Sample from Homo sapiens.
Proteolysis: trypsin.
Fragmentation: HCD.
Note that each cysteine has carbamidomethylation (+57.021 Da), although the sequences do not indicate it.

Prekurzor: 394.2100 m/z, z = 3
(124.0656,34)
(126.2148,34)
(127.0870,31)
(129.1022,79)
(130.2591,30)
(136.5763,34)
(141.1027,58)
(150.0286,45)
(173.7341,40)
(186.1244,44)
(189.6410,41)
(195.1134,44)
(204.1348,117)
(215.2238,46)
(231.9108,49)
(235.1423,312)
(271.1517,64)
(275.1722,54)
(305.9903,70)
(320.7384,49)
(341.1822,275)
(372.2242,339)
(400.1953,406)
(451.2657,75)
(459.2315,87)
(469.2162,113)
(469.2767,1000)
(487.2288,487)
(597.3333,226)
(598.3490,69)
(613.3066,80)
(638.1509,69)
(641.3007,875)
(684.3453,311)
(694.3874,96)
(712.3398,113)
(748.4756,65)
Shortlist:
- RNESPGAPPAGK 99%
Molecular formula: C49H81N17O17
Error: +7.2 ppm
Bond coverage: 9 of 11
Source protein: Regulator of G-protein signaling 3 (RGS3, P49796)
Location: 1041-1052
Measured neutral mass: 1179.608 Da
Stretches of unproven order: R1-N2, G11-K12
Identified fragments:
* 129.1022 = y(1)-H2O
* 186.1244 = y(2)-H2O
* 195.1134 = int. PP
* 204.1348 = y(2)
* 235.1423 = y(5)²⁺
* 271.1517 = b(2)
* 275.1722 = y(3)
* 372.2242 = y(4)
* 400.1953 = b(3)
* 459.2315 = a(4)
* 469.2162 = b(4)-H2O
* 469.2767 = y(5)
* 487.2288 = b(4)
* 597.3333 = y(7)
* 613.3066 = a(6)
* 641.3007 = b(6)
* 684.3453 = a(7)
* 694.3874 = y(8)
* 712.3398 = b(7)